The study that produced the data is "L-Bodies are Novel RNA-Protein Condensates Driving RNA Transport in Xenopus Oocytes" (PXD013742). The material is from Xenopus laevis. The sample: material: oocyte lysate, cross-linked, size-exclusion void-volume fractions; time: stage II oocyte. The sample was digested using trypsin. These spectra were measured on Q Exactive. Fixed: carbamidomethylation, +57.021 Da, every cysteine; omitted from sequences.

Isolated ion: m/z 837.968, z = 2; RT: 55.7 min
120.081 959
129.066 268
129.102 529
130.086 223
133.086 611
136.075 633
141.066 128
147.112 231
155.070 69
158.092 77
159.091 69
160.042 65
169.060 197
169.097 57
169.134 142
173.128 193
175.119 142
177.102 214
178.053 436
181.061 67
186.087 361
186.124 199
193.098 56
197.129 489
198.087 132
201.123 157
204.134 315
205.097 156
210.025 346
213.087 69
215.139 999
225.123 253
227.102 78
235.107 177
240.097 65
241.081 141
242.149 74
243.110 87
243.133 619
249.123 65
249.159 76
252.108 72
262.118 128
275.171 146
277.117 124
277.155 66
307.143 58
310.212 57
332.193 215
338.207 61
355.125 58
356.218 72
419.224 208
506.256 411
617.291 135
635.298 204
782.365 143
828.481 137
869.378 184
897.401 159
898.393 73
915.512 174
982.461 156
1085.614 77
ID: ELLYAGISPTADAILK (90%)
Elemental formula: C77H127N17O24
Share of listed intensity explained: 31%
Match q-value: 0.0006
Measured neutral mass: 1673.921 Da
Annotated peaks: 129.102 y1-H2O, 130.086 y1-NH3, 136.075 imm Y, 147.112 y1, 215.139 a2, 225.123 b2-H2O, 242.149 internal-AGI, 243.133 b2, 338.207 b3-H2O, 356.218 b3, 828.481 y8, 915.512 y9, 1085.614 y11